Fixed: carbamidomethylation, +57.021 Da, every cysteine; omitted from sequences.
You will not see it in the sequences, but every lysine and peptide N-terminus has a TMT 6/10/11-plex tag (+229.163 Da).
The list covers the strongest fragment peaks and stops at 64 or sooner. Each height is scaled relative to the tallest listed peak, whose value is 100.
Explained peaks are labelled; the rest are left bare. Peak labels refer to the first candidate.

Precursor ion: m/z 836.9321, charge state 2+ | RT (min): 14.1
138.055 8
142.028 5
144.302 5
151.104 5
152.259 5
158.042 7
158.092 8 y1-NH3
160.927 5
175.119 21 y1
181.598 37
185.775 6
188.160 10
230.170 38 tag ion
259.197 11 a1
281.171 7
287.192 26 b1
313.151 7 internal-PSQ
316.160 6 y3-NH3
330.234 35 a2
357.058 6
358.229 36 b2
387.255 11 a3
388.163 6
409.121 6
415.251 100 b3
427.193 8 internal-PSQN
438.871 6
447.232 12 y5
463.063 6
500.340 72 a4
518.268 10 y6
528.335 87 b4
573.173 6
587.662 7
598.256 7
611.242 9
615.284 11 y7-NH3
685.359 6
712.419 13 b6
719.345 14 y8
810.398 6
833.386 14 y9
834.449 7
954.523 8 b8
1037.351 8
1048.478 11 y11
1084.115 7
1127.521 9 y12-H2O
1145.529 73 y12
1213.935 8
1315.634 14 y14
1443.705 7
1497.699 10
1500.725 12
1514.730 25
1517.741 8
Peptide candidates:
1) GAGLPSQNSNAGGTGR 99%
Monoisotopic mass: 1671.8491 Da | Precursor mass error: +0.3 ppm | Explained intensity: 72% | Backbone bonds with an ion: 11 of 15 | Order not fixed by the main ion series: S9-N10, G12-G15

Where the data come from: Sampled organism(s): Rattus norvegicus. The sample: material: whole brain. Peptides were produced with trypsin as the protease. MS/MS on Orbitrap Fusion, fragmentation by HCD.